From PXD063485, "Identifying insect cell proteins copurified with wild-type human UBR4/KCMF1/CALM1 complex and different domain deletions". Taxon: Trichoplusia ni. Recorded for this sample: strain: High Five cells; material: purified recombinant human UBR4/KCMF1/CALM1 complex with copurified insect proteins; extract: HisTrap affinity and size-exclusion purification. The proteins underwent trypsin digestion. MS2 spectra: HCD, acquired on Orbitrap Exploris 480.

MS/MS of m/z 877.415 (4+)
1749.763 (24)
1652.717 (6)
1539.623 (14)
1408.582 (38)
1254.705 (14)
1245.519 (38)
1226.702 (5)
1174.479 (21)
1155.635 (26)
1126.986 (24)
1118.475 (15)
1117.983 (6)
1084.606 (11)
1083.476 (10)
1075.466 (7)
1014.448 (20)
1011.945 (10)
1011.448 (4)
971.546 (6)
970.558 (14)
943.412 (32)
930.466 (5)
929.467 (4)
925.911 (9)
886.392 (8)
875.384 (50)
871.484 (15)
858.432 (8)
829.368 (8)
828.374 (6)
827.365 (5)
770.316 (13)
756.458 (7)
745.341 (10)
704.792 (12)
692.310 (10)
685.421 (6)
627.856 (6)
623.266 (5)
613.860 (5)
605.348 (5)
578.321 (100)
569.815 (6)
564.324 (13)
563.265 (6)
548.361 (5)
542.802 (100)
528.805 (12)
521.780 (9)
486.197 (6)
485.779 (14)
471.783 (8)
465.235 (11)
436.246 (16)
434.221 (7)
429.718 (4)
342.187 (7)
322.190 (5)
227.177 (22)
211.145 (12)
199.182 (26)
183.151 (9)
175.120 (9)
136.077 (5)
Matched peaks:
175.120 y1 +R
434.221 y3 +C[Carbamidomethyl]V
563.265 y4 +E
692.310 y5 +E
829.368 y6 +H
886.392 y7 +G
943.412 y8 +G
1014.448 y9 +A
1174.479 y10 +C[Carbamidomethyl]
1245.519 y11 +A
623.266 y11(2+)
1408.582 y12 +Y
704.792 y12(2+)
1539.623 y13 +M
770.316 y13(2+)
1652.717 y14 +L
1749.763 y15 +P
875.384 y15(2+)
925.911 y16(2+) +T
1011.448 y18(2+) +GN
1083.476 y20(2+) +GS
1126.986 y21(2+) +S
227.177 b2 +LL
548.361 b5 +IAH
685.421 b6 +H
756.458 b7 +A
871.484 b8 +D
436.246 b8(2+)
970.558 b9 +V
485.779 b9(2+)
1084.606 b10 +N
542.802 b10(2+)
1155.635 b11 +A
578.321 b11(2+)
1254.705 b12 +V
627.856 b12(2+)
1117.983 y21-H2O(2+)
1118.475 y21-NH3(2+)
199.182 a2
1226.702 a12
183.151 int(PL-CO)
211.145 int(PL)
322.190 int(IAH)
342.187 int(PLM)
136.077 imm(Y)
1011.945 y18(2+) M+1
Potential peptides:
1) LLIAHHADVNAVSGSGNTPLMYAC[Carbamidomethyl]AGGHEEC[Carbamidomethyl]VR (firm)
Modified residues: carbamidomethylation on C24 and carbamidomethylation on C31 | Formula: C147H232N46O48S3 | Theoretical neutral mass: 3505.6289 Da | Matched intensity: 86% | From protein: Ankyrin repeat domain-containing protein 17 isoform X1 (LOC113496677, A0A7E5VUF2) | Residues: 281-313 | Precursor neutral mass: 3505.631 Da | Order not fixed by the main ion series: I3-H5, G14-S15, G16-N17, C31-V32